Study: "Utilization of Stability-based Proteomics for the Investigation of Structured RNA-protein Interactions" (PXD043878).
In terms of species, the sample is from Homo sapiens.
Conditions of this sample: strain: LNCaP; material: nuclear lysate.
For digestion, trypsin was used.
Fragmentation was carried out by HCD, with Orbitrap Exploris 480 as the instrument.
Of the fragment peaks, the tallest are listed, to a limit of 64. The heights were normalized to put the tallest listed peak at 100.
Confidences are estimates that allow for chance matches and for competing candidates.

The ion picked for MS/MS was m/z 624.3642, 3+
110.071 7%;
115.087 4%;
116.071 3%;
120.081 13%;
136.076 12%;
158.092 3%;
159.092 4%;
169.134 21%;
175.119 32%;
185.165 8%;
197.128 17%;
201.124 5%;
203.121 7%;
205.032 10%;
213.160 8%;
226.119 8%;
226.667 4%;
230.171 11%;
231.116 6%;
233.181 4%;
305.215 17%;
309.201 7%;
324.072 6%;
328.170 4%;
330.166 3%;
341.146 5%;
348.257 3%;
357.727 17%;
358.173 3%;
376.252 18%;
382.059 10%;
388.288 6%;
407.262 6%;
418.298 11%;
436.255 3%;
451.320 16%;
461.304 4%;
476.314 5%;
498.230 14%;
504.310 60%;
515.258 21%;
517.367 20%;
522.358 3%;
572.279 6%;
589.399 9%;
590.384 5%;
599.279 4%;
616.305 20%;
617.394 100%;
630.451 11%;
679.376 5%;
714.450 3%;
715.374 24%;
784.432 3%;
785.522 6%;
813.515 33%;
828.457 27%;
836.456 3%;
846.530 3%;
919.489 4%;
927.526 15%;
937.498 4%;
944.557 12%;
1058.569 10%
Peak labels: 175.12 y1 +R | 515.26 y4 +PQD | 616.31 y5 +T | 715.37 y6 +V | 828.46 y7 +I | 927.53 y8 +V | 1058.57 y9 +M | 376.25 b1 +[+304.2071]-A | 504.31 b2 +Q | 617.39 b3 +L | 714.45 b4 +P | 813.52 b5 +V | 944.56 b6 +M | 158.09 y1-NH3 | 498.23 y4-NH3 | 599.28 y5-NH3 | 348.26 a1 | 476.31 a2 | 589.40 a3 | 785.52 a5 | 169.13 internal PV-CO | 185.17 internal VI-CO | 197.13 internal PV | 201.12 internal VT | 203.12 internal VM-CO | 213.16 internal VI | 226.12 internal PQ | 231.12 internal VM | 328.17 internal PVM | 341.15 internal PQD | 305.22 intact tag
First choice: [+304.2071]-AQLPVMVIVTPQDR
Probability correct: 0.99
Alternative assignments: -
Formula: C77[13C]7H144N20[15N]2O23S; Species: Homo sapiens; Neutral mass: 1870.071 Da; Stretches of unproven order: P11-D13